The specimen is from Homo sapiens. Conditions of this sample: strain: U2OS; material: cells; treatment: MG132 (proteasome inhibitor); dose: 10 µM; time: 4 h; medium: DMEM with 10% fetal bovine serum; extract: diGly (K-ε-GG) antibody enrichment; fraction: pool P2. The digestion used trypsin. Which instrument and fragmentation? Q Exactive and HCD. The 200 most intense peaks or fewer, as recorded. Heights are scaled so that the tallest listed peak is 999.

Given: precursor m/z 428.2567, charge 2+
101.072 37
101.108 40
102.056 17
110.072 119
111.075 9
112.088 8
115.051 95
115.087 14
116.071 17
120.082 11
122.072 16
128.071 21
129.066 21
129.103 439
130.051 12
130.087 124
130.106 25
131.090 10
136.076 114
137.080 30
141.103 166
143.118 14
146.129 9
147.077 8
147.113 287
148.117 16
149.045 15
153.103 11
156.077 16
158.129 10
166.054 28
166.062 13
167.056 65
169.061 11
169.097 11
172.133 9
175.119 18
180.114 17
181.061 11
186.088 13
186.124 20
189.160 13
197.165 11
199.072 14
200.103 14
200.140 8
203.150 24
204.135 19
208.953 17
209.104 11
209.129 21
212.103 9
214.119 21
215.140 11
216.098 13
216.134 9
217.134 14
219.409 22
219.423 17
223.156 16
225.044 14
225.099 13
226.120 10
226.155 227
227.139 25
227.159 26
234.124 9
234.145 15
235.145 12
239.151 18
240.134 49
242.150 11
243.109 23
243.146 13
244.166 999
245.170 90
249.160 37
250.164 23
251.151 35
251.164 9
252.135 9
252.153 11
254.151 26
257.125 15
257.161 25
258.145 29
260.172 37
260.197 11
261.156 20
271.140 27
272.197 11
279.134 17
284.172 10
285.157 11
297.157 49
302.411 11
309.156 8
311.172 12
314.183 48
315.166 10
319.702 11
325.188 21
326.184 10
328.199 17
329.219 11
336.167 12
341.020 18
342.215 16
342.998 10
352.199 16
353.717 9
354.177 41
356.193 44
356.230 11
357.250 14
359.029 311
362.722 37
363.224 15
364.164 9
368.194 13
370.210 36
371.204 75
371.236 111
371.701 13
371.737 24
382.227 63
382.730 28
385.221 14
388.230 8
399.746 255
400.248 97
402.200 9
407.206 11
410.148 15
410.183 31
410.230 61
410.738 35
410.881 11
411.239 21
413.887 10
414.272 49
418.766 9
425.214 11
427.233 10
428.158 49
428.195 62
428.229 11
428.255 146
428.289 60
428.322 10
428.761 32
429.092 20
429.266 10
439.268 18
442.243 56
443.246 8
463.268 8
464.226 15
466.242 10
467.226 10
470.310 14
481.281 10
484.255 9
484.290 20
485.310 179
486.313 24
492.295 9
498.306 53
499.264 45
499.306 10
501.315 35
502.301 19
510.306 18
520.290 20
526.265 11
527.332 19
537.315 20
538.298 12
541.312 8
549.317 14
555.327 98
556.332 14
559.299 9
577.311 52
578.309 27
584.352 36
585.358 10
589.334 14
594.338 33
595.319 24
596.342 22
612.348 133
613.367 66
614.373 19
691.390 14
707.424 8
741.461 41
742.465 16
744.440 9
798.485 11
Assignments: 101.07 is imm Q; 101.11 is imm K; 129.10 is y(1)-18; 130.09 is y(1)-17; 130.11 is y(1)-18+i; 131.09 is y(1)-17+i; 147.11 is y(1); 148.12 is y(1)+i; 226.16 is y(2)-18; 227.14 is y(2)-17; 227.16 is y(2)-18+i; 242.15 is int AGI; 244.17 is y(2); 245.17 is y(2)+i; 257.13 is int QAG; 354.18 is b(2)-17; 357.25 is y(3); 370.21 is int QAGI; 371.20 is b(2); 414.27 is y(4); 425.21 is b(3)-17; 428.26 is prec^2; 442.24 is b(3); 443.25 is b(3)+i; 485.31 is y(5); 486.31 is y(5)+i; 499.26 is b(4); 584.35 is a(5); 585.36 is a(5)+i; 594.34 is b(5)-18; 595.32 is b(5)-17; 596.34 is y(6)-17; 612.35 is b(5); 613.37 is y(6); 614.37 is y(6)+i; 691.39 is b(6)-18
Rank 1: K[+114.0429]QAGIPK 99%
Modified residues: a diglycine remnant of ubiquitin on K1 | Molecular formula: C37H66N12O11 | Calculated monoisotopic mass: 854.4974 Da | Matched intensity: 44% | Bond coverage: 6 of 6 | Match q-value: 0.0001 | Organism: Homo sapiens | Neutral mass: 854.499 Da | Stretches of unproven order: none